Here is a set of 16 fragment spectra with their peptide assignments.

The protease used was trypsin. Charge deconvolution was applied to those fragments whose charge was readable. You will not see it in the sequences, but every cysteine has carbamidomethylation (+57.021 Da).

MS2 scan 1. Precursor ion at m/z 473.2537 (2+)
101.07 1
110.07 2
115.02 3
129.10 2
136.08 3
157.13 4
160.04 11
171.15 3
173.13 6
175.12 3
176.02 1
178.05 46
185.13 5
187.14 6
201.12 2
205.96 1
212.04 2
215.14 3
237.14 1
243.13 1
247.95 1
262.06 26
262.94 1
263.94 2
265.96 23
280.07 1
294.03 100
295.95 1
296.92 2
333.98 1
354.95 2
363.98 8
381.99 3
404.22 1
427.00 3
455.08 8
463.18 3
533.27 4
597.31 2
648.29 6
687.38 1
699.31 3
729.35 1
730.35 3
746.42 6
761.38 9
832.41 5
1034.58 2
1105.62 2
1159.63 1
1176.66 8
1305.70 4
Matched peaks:
  175.12 y1
  404.22 y3
  533.27 y4
  648.29 y5
  761.38 y6
  832.41 y7
  185.13 b2
  157.13 a2
  101.07 Imm-Q
Best match: LALDEQTR
P(correct): 90%
Elemental formula: C39H68N12O15 | Matched intensity: 11% | Observed mass: 944.493 Da | Order taken from the database: Q6-T7

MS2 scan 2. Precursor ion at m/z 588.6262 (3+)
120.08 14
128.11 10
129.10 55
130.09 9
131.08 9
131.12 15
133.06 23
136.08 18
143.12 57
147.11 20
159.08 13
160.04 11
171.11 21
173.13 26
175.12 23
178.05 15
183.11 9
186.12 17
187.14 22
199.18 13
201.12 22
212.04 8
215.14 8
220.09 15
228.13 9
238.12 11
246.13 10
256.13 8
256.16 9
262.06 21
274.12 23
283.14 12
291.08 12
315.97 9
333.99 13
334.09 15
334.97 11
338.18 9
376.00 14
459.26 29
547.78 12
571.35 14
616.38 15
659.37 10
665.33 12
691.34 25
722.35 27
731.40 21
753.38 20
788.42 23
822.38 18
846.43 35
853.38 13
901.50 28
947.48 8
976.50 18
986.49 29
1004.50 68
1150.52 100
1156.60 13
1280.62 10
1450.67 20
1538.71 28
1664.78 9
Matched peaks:
  175.12 y1
  338.18 y2
  665.33 y5
  722.35 y6
  853.38 y7
  1150.52 y10
  1450.67 y13
  1664.78 y15
  201.12 b2
  183.11 b2-18
  1280.62 b13-17
  173.13 a2
  238.12 internal-GPT-18
  256.13 internal-GPT
  136.08 Imm-Y
Best match: VTIDGKPAEMGPTEYR
P(correct): 99%
Elemental formula: C76H122N20O26S | Matched intensity: 25% | Observed mass: 1762.857 Da | Order taken from the database: D4-K6, P7-E9, P12-E14

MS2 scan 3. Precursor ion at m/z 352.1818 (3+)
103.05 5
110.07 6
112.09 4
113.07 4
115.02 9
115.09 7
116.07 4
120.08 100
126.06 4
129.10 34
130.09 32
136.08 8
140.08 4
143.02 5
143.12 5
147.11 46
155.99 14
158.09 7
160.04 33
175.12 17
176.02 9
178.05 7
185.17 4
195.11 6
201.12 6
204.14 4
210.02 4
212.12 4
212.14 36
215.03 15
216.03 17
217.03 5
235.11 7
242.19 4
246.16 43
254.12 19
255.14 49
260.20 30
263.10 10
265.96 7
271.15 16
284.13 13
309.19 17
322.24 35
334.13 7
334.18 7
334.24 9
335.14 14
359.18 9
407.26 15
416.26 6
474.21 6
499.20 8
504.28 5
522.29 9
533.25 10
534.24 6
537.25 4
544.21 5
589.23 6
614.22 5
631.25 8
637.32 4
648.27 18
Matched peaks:
  147.11 y1
  260.20 y2
  407.26 y3
  204.14 y3^2
  522.29 y4
  637.32 y5
  271.15 b2
  136.08 b2^2
  533.25 b4
  648.27 b5
  129.10 y1-18
  130.09 y1-17
  242.19 y2-18
  504.28 y4-18
  254.12 b2-17
  631.25 b5-17
  112.09 Imm-R-17
  120.08 Imm-F
Best match: NRFDDFLK
P(correct): 99%
Elemental formula: C48H71N13O14 | Matched intensity: 42% | Observed mass: 1053.524 Da | Order taken from the database: N1-R2

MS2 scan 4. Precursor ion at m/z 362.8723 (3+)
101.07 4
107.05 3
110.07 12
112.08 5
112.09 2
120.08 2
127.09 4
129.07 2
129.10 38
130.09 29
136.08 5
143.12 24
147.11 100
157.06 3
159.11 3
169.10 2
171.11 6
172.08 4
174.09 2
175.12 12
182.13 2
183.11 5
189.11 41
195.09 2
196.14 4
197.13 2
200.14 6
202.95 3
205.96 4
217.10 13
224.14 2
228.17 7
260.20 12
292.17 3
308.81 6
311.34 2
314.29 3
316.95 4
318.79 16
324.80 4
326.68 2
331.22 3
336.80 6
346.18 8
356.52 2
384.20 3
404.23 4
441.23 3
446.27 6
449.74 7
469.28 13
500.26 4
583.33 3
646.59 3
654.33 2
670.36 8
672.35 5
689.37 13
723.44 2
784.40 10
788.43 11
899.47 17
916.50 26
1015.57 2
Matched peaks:
  175.12 y1
  331.22 y2
  689.37 y6
  788.43 y7
  916.50 y8
  1015.57 y9
  171.11 b2
  500.26 y4-17
  672.35 y6-17
  899.47 y8-17
  449.74 y8-18^2
  143.12 a2
  101.07 Imm-Q
  112.09 Imm-R-17
Best match: AVQVTAGERR
P(correct): 99%
Elemental formula: C44H79N17O15 | Matched intensity: 24% | Observed mass: 1085.595 Da | Order taken from the database: T5-E8

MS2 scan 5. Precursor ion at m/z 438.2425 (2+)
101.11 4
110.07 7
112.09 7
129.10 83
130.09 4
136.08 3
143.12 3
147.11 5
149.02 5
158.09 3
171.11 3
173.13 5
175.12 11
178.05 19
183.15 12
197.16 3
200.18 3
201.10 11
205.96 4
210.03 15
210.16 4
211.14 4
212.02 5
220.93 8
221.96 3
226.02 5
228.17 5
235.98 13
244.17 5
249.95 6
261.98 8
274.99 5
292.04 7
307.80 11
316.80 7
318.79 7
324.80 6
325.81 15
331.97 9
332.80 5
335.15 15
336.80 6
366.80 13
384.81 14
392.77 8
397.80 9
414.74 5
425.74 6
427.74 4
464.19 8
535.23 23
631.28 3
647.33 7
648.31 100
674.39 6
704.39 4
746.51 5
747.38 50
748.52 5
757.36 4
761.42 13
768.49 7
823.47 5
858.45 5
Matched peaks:
  175.12 y1
  335.15 y2
  464.19 y3
  535.23 y4
  648.31 y5
  747.38 y6
  228.17 b2
  158.09 y1-17
  631.28 y5-17
  210.16 b2-18
  211.14 b2-17
  101.11 a1
  200.18 a2
  112.09 Imm-R-17
Best match: KVLAECR
P(correct): 99%
Elemental formula: C36H66N12O11S | Matched intensity: 36% | Observed mass: 874.470 Da | Order taken from the database: none

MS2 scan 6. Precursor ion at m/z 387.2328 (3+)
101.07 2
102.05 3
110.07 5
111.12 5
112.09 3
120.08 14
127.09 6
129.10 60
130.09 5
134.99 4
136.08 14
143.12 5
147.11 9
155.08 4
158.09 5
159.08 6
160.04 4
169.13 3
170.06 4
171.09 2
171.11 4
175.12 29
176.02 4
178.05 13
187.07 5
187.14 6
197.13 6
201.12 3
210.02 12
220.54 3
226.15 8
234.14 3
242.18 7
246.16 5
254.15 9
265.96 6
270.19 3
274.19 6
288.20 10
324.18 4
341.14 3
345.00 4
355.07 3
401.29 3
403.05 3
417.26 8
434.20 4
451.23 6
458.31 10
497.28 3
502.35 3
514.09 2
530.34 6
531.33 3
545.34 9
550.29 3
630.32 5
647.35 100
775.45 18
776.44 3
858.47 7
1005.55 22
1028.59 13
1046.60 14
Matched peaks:
  175.12 y1
  451.23 y3
  647.35 y5
  324.18 y5^2
  775.45 y6
  1046.60 y9
  171.11 b2
  158.09 y1-17
  434.20 y3-17
  630.32 y5-17
  1028.59 y9-18
  254.15 b3-18
  143.12 a2
  159.08 internal-GT
  169.13 internal-PV-28
  197.13 internal-PV
  226.15 internal-KP
  242.18 internal-LK
  102.05 Imm-E
  112.09 Imm-R-17
  120.08 Imm-F
Best match: IGTLKPVFER
P(correct): 99%
Elemental formula: C54H90N14O14 | Matched intensity: 47% | Observed mass: 1158.677 Da | Order taken from the database: T3-L4, P6-V7, F8-E9

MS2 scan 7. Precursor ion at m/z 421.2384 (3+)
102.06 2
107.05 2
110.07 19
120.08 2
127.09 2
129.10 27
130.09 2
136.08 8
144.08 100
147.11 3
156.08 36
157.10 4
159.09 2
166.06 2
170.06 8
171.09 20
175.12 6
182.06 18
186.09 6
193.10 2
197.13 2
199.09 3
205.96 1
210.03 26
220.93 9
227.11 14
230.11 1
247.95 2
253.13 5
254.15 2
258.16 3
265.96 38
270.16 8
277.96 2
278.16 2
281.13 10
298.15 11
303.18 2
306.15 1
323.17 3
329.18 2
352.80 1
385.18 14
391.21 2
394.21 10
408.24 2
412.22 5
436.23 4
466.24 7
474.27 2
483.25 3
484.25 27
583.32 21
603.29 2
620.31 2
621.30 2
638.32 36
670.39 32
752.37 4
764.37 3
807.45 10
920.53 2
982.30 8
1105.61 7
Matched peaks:
  175.12 y1
  474.27 y4
  670.39 y6
  807.45 y7
  920.53 y8
  1105.61 y10
  157.10 b2
  129.10 a2
  102.06 Imm-E
  110.07 Imm-H
Best match: GVGQIHPVVAER
P(correct): 99%
Elemental formula: C55H92N18O16 | Matched intensity: 18% | Observed mass: 1260.693 Da | Order taken from the database: G1-V2, G3-Q4, P7-V8, V9-E11

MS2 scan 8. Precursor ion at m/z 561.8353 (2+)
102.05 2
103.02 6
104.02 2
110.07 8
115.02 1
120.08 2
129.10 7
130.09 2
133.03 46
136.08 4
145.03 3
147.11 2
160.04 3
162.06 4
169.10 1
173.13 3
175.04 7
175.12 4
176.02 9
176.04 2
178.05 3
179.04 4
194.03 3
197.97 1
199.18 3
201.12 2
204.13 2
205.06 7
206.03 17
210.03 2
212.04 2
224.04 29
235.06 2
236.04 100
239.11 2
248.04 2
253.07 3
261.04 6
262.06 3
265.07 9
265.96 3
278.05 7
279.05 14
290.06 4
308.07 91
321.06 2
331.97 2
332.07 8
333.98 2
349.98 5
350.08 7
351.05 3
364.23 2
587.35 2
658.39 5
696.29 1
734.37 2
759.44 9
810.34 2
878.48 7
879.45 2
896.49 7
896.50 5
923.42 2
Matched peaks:
  175.12 y1
  587.35 y5
  658.39 y6
  759.44 y7
  896.50 y8
  364.23 b3
  878.48 y8-18
  199.18 a2
  102.05 Imm-E
  110.07 Imm-H
Best match: IIHTAGEILR
P(correct): 90%
Elemental formula: C50H87N15O14 | Matched intensity: 9% | Observed mass: 1121.656 Da | Order taken from the database: G6-L9

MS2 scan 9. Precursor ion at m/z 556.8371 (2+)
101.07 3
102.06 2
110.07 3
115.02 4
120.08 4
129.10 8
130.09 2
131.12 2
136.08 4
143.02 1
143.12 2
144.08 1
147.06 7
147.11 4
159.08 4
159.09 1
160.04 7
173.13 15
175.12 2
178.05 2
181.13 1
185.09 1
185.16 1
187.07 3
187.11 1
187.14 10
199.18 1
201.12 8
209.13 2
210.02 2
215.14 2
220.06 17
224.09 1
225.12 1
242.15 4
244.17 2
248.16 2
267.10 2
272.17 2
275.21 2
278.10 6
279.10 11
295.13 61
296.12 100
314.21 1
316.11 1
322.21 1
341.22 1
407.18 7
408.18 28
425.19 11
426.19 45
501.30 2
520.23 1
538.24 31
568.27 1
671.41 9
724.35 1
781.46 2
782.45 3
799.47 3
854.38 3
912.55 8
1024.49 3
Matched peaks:
  147.11 y1
  248.16 y2
  501.30 y5
  671.41 y7
  799.47 y8
  912.55 y9
  201.12 b2
  314.21 b3
  129.10 y1-18
  130.09 y1-17
  242.15 y5-18^2
  781.46 y8-18
  173.13 a2
  101.07 Imm-Q
Best match: TVLQLGPGVTK
P(correct): 90%
Elemental formula: C50H89N13O15 | Matched intensity: 15% | Observed mass: 1111.660 Da | Order taken from the database: T1-V2, L5-G6, P7-V9

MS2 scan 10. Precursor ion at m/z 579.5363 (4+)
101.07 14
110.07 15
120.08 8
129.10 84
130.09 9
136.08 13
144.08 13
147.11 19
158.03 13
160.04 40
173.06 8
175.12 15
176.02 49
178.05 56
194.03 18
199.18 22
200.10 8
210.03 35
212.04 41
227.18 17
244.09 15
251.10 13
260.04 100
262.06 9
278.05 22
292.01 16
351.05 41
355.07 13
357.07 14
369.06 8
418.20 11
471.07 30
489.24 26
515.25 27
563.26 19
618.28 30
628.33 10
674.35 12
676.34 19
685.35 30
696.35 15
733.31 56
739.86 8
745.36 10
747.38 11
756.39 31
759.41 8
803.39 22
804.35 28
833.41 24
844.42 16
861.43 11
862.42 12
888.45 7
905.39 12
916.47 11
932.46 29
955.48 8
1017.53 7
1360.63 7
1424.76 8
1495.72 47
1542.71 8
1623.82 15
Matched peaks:
  175.12 y1
  418.20 y3
  489.24 y4
  618.28 y5
  733.31 y6
  804.35 y7
  905.39 y8
  515.25 b5
  628.33 b6
  685.35 b7
  756.39 b8
  955.48 b10
  1542.71 y14-17
  747.38 b15-18^2
  200.10 internal-GAA
  101.07 Imm-Q
Best match: KADEALGAAQKAQQTADEANER
P(correct): 99%
Elemental formula: C93H155N31O38 | Matched intensity: 24% | Observed mass: 2314.116 Da | Order taken from the database: K1-A5, A9-Q10, K11-Q14, N20-E21

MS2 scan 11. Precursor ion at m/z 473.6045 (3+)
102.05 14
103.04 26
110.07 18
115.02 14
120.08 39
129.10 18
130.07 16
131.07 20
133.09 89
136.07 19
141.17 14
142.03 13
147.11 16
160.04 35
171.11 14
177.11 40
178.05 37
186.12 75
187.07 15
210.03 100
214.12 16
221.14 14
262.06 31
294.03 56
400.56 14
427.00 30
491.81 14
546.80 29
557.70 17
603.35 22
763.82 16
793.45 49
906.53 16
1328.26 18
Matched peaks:
  147.11 y1
  793.45 y6
  906.53 y7
  546.80 y9^2
  603.35 y10^2
  214.12 b2
  129.10 y1-18
  130.07 y2-17^2
  186.12 a2
  102.05 Imm-E
  120.08 Imm-F
Best match: NVIGEILTRFEK
P(correct): 90%
Elemental formula: C64H107N17O19 | Matched intensity: 32% | Observed mass: 1417.792 Da | Order taken from the database: N1-V2, G4-E5, L7-E11

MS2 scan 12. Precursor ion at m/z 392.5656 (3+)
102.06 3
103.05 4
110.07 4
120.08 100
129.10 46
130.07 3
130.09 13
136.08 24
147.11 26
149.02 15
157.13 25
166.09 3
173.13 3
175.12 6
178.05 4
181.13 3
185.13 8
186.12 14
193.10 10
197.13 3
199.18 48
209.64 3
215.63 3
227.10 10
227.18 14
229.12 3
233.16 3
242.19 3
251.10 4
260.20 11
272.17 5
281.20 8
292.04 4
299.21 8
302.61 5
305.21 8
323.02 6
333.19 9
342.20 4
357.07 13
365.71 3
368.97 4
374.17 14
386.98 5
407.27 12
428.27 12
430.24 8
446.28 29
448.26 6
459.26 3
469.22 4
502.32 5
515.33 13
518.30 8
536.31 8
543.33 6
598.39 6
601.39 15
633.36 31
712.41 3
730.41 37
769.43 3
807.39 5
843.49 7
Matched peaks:
  147.11 y1
  260.20 y2
  407.27 y3
  536.31 y4
  633.36 y5
  730.41 y6
  365.71 y6^2
  843.49 y7
  333.19 b3
  446.28 b4
  543.33 b5
  272.17 b5^2
  769.43 b7
  129.10 y1-18
  130.09 y1-17
  242.19 y2-18
  518.30 y4-18
  712.41 y6-18
  428.27 b4-18
  515.33 a5
  186.12 internal-GK
  227.10 internal-PE
  299.21 internal-GKL
  374.17 internal-PEF
  102.06 Imm-E
  120.08 Imm-F
Best match: FGKLPPEFLK
P(correct): 99%
Elemental formula: C59H90N12O13 | Matched intensity: 59% | Observed mass: 1174.675 Da | Order taken from the database: F1-K3

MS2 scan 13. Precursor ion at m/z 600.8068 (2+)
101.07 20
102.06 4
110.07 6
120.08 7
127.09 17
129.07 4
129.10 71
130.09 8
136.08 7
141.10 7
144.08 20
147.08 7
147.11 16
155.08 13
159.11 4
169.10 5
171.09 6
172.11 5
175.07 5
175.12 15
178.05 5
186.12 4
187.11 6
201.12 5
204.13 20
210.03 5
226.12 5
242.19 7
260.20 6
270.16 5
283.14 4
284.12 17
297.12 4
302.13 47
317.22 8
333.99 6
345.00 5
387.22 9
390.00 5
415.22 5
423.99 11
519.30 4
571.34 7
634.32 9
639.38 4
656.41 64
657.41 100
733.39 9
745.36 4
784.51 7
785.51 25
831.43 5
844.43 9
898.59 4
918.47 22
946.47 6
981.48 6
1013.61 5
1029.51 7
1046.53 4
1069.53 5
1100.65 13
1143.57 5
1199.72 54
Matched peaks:
  147.11 y1
  204.13 y2
  317.22 y3
  519.30 y5
  634.32 y6
  733.39 y7
  918.47 y9
  1046.53 y10
  155.08 b2
  283.14 b3
  129.10 y1-18
  130.09 y1-17
  186.12 y2-18
  187.11 y2-17
  844.43 y8-17
  1029.51 y10-17
  127.09 a2
  101.07 Imm-Q
Best match: GPQGQVDMAIGK
P(correct): 99%
Elemental formula: C50H85N15O17S | Matched intensity: 31% | Observed mass: 1199.599 Da | Order taken from the database: G1-P2, G4-Q5, M8-A9

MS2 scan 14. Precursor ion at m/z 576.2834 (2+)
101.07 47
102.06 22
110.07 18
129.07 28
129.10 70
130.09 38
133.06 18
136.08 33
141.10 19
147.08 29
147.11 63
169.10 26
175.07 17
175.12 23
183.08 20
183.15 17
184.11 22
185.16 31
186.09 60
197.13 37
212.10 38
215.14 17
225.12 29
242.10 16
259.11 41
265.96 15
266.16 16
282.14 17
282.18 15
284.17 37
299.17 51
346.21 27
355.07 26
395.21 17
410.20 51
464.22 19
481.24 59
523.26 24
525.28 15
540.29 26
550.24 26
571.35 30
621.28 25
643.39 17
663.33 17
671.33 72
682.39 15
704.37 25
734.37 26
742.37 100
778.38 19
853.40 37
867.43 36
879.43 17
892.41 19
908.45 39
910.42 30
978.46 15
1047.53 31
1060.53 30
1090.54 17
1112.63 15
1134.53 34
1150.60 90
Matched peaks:
  147.11 y1
  284.17 y2
  540.29 y4
  671.33 y5
  742.37 y6
  225.12 b2
  282.14 b3
  410.20 b4
  481.24 b5
  129.10 y1-18
  130.09 y1-17
  266.16 y2-18
  395.21 y3-17
  523.26 y4-17
  853.40 y7-17
  910.42 y8-17
  197.13 a2
  299.17 internal-LGQ
  101.07 Imm-Q
  110.07 Imm-H
Best match: [-17.0265]-QLGQAMQQHK
P(correct): 99%
Elemental formula: C48H78N16O15S | Matched intensity: 43% | Observed mass: 1150.552 Da | Order taken from the database: Q1-L2

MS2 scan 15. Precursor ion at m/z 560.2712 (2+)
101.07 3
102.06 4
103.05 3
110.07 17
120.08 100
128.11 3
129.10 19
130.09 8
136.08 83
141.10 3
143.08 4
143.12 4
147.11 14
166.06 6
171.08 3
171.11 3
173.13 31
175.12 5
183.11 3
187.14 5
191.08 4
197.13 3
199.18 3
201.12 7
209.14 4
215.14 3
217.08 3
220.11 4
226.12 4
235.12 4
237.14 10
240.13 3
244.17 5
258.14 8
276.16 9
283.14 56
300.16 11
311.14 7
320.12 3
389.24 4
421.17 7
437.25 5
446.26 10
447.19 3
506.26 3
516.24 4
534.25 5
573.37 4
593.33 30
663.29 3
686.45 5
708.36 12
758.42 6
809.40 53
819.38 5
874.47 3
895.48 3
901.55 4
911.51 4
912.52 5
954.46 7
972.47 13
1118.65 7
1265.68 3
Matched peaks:
  147.11 y1
  276.16 y2
  389.24 y3
  446.26 y4
  593.33 y5
  708.36 y6
  809.40 y7
  972.47 y8
  311.14 b2
  129.10 y1-18
  130.09 y1-17
  258.14 y2-18
  954.46 y8-18
  283.14 a2
  143.12 internal-GL-28
  171.11 internal-GL
  217.08 internal-TD
  300.16 internal-GLE
  320.12 internal-DFG
  421.17 internal-TDFG
  102.06 Imm-E
  120.08 Imm-F
  136.08 Imm-Y
Best match: FYTDFGLEK
P(correct): 99%
Elemental formula: C54H74N10O16 | Matched intensity: 69% | Observed mass: 1118.528 Da | Order taken from the database: none

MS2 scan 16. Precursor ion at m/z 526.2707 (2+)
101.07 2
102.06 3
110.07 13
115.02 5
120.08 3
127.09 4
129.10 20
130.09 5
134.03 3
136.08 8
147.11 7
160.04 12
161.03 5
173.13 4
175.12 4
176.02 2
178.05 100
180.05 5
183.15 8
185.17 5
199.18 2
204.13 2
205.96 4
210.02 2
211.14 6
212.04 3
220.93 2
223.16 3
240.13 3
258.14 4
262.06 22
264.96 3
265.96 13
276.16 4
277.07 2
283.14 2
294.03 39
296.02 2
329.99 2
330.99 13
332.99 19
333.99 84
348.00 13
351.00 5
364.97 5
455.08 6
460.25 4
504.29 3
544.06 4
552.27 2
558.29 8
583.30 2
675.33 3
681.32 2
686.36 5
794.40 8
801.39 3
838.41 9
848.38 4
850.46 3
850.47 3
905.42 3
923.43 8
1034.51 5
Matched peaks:
  147.11 y1
  276.16 y2
  552.27 y4
  681.32 y5
  794.40 y6
  923.43 y7
  258.14 b2
  905.42 b7
  129.10 y1-18
  130.09 y1-17
  240.13 b2-18
  102.06 Imm-E
  120.08 Imm-F
Best match: KELEFEEK
P(correct): 90%
Elemental formula: C47H74N10O17 | Matched intensity: 13% | Observed mass: 1050.527 Da | Order taken from the database: F5-E6